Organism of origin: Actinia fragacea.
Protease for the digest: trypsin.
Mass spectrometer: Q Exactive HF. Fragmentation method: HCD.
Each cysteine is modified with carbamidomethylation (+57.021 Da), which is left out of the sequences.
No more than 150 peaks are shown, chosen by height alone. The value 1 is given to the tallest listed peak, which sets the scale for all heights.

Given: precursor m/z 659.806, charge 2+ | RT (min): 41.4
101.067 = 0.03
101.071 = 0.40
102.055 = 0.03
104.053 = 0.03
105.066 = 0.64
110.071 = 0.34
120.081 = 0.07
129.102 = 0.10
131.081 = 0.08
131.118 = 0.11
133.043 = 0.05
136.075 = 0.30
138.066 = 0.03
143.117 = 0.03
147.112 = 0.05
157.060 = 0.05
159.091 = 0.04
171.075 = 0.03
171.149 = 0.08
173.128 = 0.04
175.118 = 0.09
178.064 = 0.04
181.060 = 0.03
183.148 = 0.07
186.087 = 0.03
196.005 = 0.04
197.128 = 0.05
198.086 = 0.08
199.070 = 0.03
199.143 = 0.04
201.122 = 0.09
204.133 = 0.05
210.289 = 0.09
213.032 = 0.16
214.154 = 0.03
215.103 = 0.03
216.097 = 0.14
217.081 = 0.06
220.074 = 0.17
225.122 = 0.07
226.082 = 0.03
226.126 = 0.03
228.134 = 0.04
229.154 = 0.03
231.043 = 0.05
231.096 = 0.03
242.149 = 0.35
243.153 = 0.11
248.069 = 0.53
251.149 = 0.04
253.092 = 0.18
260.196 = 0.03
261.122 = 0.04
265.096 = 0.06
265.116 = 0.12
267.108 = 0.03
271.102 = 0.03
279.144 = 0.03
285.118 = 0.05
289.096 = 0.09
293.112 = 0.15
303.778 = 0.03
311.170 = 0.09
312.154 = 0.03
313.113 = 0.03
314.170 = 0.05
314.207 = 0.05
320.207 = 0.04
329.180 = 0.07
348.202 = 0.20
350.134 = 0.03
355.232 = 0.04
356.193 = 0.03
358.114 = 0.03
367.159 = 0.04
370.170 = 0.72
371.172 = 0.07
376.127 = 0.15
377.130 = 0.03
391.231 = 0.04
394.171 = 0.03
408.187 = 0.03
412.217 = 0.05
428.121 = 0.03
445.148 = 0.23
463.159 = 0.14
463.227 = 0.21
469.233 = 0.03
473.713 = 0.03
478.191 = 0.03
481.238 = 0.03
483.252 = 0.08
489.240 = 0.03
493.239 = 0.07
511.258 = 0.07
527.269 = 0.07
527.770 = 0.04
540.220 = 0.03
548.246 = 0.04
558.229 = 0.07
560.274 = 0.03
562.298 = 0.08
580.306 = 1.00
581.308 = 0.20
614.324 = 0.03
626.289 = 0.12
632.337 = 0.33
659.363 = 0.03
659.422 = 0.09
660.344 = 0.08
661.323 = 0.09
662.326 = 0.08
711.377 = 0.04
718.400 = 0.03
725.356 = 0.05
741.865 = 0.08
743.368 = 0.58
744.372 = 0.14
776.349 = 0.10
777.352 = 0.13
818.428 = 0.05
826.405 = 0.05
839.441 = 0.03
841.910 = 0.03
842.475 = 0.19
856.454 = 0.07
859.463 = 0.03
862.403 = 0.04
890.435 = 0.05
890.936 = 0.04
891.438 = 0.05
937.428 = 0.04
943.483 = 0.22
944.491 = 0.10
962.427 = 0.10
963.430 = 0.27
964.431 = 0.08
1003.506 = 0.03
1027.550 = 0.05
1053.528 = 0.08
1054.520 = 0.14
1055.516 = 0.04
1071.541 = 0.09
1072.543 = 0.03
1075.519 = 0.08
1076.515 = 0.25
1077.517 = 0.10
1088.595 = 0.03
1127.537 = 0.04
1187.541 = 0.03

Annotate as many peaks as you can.
101.071 immonium Q; 110.071 immonium H; 133.043 immonium C(cam); 136.075 immonium Y; 173.128 internal SI-CO; 198.086 internal QS-H2O; 201.122 internal SI; 215.103 y2-H2O; 216.097 internal QS; 220.074 a2; 248.069 b2; 251.149 internal LH; 253.092 internal HD; 261.122 internal YP; 289.096 internal CQ; 311.170 internal QSI-H2O; 329.180 internal QSI; 348.202 internal PLH; 358.114 b3-H2O; 370.170 y3; 371.172 y3 13C; 376.127 b3; 377.130 b3 13C; 445.148 b4-H2O; 463.159 b4; 463.227 internal PLHD; 483.252 y4; 527.269 y9-H2O++; 527.770 y9-H2O++ 13C; 558.229 b5-H2O; 562.298 y5-H2O; 580.306 y5; 581.308 y5 13C; 725.356 y6-H2O; 743.368 y6; 744.372 y6 13C; 856.454 y7; 943.483 y8; 944.491 y8 13C; 1053.528 y9-H2O; 1054.520 y9-NH3; 1055.516 y9-NH3 13C; 1071.541 y9; 1072.543 y9 13C

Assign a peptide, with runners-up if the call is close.
SCQSIYPLHDV (99%)

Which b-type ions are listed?
b2, b3 and b4.